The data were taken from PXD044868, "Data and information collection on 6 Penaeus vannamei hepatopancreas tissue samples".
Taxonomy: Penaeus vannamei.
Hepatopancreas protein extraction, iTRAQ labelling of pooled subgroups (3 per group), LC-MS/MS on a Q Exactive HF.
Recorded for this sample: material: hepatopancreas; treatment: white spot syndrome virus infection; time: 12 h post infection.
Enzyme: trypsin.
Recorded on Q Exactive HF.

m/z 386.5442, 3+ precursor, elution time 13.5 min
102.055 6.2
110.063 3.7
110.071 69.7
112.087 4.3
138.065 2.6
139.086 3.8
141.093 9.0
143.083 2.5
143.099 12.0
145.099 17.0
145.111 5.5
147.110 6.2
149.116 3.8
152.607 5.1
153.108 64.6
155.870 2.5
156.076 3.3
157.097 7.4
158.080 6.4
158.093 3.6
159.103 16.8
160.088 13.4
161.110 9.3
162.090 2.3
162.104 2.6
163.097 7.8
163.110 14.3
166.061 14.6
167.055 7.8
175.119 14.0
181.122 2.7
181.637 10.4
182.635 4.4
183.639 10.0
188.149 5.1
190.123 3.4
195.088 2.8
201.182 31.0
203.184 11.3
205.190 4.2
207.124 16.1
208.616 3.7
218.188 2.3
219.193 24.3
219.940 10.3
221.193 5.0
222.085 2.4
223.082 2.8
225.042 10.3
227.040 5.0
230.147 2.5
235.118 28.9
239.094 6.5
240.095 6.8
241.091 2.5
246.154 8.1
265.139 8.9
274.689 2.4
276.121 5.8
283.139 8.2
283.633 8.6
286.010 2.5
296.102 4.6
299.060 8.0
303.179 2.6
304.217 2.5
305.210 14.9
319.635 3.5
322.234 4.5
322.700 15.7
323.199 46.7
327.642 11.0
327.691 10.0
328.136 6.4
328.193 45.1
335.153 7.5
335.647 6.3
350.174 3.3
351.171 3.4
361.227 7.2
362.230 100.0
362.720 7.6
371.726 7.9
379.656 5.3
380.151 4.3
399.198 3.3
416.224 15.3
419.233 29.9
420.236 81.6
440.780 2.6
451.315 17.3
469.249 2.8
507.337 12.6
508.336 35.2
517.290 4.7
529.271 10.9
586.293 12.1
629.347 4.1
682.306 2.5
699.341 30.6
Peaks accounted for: y1 = 175.12; y2 = 246.15; y3 = 303.18; y4 = 416.22; y4²⁺ = 208.62; y5 = 529.27; y5²⁺ = 265.14; y6 = 586.29; y7 = 699.34; y7²⁺ = 350.17; b1 = 362.23; y1-NH3 = 158.09; y4-NH3 = 399.20; R-NH3 immonium = 112.09; cleaved tag = 305.21
Best hit: (+304.21)-GPP(+15.99)GP(+15.99)P(+15.99)GAR
Conf.: medium, 75%
Alternative assignments: something else - very low, 25%
Precursor neutral mass: 1156.611 Da